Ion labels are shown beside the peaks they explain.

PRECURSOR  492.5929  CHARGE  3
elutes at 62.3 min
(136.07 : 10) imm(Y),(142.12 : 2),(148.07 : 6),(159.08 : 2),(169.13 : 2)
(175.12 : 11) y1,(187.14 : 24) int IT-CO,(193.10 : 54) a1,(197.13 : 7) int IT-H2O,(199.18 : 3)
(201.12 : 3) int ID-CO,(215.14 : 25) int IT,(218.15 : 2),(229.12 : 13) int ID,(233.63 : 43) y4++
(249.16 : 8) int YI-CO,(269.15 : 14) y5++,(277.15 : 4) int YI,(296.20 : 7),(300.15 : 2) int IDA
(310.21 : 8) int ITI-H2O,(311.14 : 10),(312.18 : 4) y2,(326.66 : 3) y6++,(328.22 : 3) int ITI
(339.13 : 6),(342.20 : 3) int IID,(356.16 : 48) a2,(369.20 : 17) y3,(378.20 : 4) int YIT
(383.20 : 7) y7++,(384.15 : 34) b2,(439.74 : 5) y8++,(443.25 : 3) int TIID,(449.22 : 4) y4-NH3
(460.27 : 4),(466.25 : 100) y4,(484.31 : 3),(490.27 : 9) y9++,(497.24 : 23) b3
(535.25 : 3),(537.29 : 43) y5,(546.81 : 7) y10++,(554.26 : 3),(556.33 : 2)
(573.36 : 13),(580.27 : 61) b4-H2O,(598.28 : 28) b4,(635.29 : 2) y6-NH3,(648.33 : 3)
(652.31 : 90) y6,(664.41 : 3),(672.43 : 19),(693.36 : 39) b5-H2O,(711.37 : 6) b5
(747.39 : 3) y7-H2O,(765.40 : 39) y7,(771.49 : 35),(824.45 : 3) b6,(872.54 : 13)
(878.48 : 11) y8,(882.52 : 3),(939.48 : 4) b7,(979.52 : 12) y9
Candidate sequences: {"[Carbamidomethyl]-YYITIIDAPGHR": "75%"}
Observed mass: 1474.757 Da

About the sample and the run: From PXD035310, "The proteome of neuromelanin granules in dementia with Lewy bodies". Material from Homo sapiens was analysed. The peptides come from proteins digested with trypsin. Mass spectrometer Orbitrap Fusion Lumos, fragmentation HCD.